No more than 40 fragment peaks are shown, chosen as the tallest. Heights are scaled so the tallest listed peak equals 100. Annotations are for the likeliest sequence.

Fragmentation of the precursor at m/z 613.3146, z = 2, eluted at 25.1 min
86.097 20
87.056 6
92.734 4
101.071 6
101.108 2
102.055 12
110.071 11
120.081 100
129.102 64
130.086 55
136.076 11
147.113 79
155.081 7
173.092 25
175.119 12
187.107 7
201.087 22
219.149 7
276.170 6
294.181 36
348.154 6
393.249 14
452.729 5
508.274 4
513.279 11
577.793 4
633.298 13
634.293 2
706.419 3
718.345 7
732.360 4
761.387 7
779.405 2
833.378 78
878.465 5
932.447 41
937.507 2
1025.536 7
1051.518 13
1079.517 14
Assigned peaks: immonium F 120.081; y_1 147.113; b_7 833.378; y_1-H2O 129.102; y_1-NH3 130.086; b_8 932.447; y_2 294.181; a_2 173.092; b_2 201.087; b_9 1079.517; y_3 393.249; a_9 1051.518; immonium E 102.055; y_8²⁺ 513.279; y_8 1025.536; b_6 718.345; y_6-H2O 761.387; b_3 348.154; y_2-H2O 276.170; y_7 878.465; y_9²⁺ 577.793; y_4 508.274; y_6 779.405; immonium K 101.108
Peptide candidates:
1) AEFVRDDVFK 0.99
Elemental formula: C56H84N14O17 | Calculated mass: 1224.6139 Da | Precursor mass error: +0.6 ppm | Matched intensity: 84% | Backbone bonds with an ion: 8 of 9 | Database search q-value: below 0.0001 | Stretches of unproven order: R5-D6

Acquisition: Source species: Salmonella enterica subsp. enterica serovar Cerro. Conditions of this sample: strain: Cerro 87; material: cell lysate pull-down; medium: LB; treatment: PT-modified DNA probe B12 pull-down. For digestion, trypsin was used. Instrument used: Q Exactive.